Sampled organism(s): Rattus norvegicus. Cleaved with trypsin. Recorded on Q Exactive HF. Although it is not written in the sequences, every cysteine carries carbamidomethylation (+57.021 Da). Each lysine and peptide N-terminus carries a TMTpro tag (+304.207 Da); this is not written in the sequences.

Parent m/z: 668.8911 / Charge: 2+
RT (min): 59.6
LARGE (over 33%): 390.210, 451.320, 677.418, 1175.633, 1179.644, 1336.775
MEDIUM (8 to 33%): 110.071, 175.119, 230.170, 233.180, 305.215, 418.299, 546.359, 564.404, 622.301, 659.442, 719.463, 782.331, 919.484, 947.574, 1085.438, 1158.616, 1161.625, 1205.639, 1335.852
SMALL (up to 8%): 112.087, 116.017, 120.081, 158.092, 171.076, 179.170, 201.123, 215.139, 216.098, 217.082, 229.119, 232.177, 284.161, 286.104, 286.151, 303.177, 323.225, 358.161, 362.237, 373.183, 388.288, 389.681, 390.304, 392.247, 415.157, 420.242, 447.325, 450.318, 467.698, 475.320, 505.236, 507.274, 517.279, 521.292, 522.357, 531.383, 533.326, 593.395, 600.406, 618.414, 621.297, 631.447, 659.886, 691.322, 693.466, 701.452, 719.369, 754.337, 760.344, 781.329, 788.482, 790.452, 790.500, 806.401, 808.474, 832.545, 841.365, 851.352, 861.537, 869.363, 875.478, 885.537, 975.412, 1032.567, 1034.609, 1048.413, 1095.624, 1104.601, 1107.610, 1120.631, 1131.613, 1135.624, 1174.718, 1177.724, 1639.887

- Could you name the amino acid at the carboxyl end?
  Arginine, i.e. R.

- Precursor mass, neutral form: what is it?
  That works out to 1335.768 Da: (m/z − 1.00728) × 2.

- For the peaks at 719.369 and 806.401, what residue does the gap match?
  The gap amounts to 87.032; the matching residue is serine (S) at residue mass 87.032.

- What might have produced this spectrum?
  ILSTIDSQR
Probability correct: 99%

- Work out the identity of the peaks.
  - 112.087: immonium R-NH3
- 158.092: y1-NH3
- 175.119: y1
- 286.151: y2-NH3
- 303.177: y2
- 305.215: intact tag
- 373.183: y3-NH3
- 390.210: y3
- 390.304: a1
- 418.299: b1
- 505.236: y4
- 531.383: b2
- 600.406: b3-H2O
- 618.414: b3
- 659.886: precursor-H2O 2+
- 701.452: b4-H2O
- 719.369: y6
- 719.463: b4
- 806.401: y7
- 832.545: b5
- 919.484: y8
- 947.574: b6
- 1034.609: b7
- 1336.775: precursor

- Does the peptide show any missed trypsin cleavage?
  No missed cleavages.

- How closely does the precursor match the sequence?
  Theory gives m/z 668.8914; the error is then -0.5 ppm.